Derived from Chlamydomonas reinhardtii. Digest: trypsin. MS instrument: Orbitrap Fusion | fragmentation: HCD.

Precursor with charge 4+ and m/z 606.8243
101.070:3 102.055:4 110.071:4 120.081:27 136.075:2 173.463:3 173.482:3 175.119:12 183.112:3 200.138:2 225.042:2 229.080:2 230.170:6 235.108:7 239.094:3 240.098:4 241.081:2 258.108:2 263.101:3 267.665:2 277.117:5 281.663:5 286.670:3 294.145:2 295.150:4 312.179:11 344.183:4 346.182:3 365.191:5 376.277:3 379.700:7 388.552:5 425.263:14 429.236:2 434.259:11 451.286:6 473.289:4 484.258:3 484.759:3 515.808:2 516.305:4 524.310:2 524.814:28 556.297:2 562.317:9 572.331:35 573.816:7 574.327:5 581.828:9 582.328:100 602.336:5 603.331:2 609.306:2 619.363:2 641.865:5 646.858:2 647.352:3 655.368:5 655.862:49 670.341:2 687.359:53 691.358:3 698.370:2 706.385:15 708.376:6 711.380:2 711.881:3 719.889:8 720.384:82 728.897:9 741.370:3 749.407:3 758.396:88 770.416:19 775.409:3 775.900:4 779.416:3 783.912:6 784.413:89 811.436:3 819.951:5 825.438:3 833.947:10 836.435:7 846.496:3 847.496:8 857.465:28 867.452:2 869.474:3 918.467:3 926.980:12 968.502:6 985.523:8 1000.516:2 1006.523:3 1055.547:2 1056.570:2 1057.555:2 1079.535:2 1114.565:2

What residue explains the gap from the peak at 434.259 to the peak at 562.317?
The two peaks differ by 128.058; this matches glutamine (Q), residue mass 128.059.

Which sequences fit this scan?
(+229.16)-GFQEK(+229.16)DFEQVADFIHR - 99%

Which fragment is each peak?
mz,ion
101.07,imm(Q)
102.06,imm(E)
110.07,imm(H)
120.08,imm(F)
175.12,y1
230.17,cleaved tag
235.11,DF-28 internal
240.10,QE-18 internal
258.11,QE internal
263.10,DF internal
277.12,FE internal
286.67,y4^2+
295.15,y2-17
312.18,y2
344.18,y5^2+
379.70,y6^2+
425.26,y3
429.24,y7^2+
434.26,b2
473.29,K(+229.16)D internal
484.26,y8-18^2+
515.81,b5-18^2+
516.31,b5-17^2+
524.81,b5^2+
562.32,b3
572.33,y4
573.82,b6-17^2+
582.33,b6^2+
602.34,EK(+229.16)D internal
646.86,b7-18^2+
647.35,b7-17^2+
655.86,b7^2+
687.36,y5
691.36,b4
711.38,b8-18^2+
711.88,b8-18^2+ 13C
720.38,b8^2+
741.37,y6-17
749.41,EK(+229.16)DF internal
758.40,y6
775.41,b9-18^2+
775.90,b9-17^2+
784.41,b9^2+
825.44,b10-17^2+
833.95,b10^2+
857.47,y7
869.47,b11^2+
918.47,b12-17^2+
926.98,b12^2+
968.50,y8-17
985.52,y8
1000.52,b13^2+
1114.57,y9

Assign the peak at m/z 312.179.
Ion: y2. m/z: 312.179. Corresponds to the last 2 residues (HR), charge 1+.

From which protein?
Serine hydroxymethyltransferase (CHLRE_09g411900v5, A8J4R9), residues 418 to 433.

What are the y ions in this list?
y1, y2, y3, y4, y5, y6, y7, y8 and y9.